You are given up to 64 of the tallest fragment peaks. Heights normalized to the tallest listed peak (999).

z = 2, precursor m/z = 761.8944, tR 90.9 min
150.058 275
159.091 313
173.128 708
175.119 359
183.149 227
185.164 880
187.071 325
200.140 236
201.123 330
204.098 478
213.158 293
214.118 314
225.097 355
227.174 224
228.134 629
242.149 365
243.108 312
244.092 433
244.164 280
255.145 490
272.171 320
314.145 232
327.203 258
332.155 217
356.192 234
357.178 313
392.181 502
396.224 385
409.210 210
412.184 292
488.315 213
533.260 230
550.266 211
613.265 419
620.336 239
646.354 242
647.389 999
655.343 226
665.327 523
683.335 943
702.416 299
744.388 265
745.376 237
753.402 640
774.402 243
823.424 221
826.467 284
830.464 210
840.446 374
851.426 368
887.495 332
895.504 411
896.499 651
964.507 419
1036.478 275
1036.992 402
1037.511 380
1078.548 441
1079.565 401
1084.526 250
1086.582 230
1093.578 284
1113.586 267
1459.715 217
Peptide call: APGEQTVPALNLQNA
Estimated probability: 90%
Mods: none; Calculated monoisotopic mass: 1521.7787 Da; Error: -2.9 ppm; Explained intensity: 19%; Bonds covered: 6 of 14; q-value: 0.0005; Peptide ends: one end was not made by the enzyme; Stretches of unproven order: A1-V7, P8-A9, N14-A15
Interpreted peaks:
683.335: b(7)
665.327: b(7)-18
204.098: y(2)
1078.548: b(11)
964.507: b(10)
851.426: b(9)
187.071: y(2)-17
314.145: y(3)-18
655.343: y(6)-17
823.424: y(8)-17
332.155: y(3)

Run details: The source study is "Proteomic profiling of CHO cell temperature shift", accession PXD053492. The biological material was derived from Cricetulus griseus. Sample conditions: strain: CHO-K1 (monoclonal antibody producing); material: cells; medium: SFM-II; treatment: temperature shift to 31 °C. Proteins were subjected to digestion with trypsin. MS instrument: Orbitrap Eclipse | fragmentation: HCD.